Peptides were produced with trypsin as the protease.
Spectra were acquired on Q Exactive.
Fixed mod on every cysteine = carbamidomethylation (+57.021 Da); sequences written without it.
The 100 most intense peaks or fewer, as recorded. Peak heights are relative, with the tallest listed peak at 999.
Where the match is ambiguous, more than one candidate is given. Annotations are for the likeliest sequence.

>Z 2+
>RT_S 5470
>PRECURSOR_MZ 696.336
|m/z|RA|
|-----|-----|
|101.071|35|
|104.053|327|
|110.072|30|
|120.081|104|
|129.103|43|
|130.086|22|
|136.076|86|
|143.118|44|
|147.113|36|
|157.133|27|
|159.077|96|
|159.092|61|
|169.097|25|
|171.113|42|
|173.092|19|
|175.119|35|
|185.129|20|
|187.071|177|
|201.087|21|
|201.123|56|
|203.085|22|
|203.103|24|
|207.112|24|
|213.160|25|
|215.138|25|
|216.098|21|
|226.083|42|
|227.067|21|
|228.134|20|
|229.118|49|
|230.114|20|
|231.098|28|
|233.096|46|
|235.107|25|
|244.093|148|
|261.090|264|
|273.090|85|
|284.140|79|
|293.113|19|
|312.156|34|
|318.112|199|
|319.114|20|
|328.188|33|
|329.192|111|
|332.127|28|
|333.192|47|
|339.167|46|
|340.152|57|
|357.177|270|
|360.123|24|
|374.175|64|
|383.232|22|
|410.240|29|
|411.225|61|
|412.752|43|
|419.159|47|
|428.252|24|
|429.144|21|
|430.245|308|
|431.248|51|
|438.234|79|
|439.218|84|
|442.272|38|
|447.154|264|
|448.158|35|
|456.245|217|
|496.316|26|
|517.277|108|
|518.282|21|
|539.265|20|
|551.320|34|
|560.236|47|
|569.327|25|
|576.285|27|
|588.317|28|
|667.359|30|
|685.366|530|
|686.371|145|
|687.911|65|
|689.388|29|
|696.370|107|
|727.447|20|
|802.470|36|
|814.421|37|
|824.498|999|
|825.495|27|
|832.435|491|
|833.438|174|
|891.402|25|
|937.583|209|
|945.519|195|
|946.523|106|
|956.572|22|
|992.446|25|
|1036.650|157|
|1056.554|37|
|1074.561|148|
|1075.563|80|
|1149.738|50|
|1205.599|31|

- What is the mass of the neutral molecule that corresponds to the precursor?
  Evaluating 2 × (m/z − 1.00728) gives 1390.657 Da.

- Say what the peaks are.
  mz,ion
104.053,Imm-M
120.081,Imm-F
129.103,y1-H2O
130.086,y1-NH3
147.113,y1
159.077,a2
159.092,Imm-W
169.097,internal PA
187.071,b2
203.085,internal AM
233.096,internal ME-CO
261.090,internal ME
284.140,internal PW
318.112,b3
319.114,b3 iso1
332.127,internal AME
333.192,y2
374.175,internal MEI
419.159,a4
429.144,b4-H2O
430.245,y3
431.248,y3 iso1
447.154,b4
448.158,b4 iso1
517.277,y4
518.282,y4 iso1
539.265,internal PASPW
560.236,b5
588.317,y5
667.359,y6-H2O
685.366,y6
686.371,y6 iso1
814.421,y7-H2O
832.435,y7
833.438,y7 iso1
945.519,y8
946.523,y8 iso1
1056.554,y9-H2O
1074.561,y9
1075.563,y9 iso1
1205.599,y10

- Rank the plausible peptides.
  DAMEIFPASPWK
Chance of being right: 0.99

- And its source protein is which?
  Octaprenyl-diphosphate synthase (ispB, A0A9W6GX78, Methylocystis echinoides), residues 310 to 321 (other genes whose proteins hold it: 2).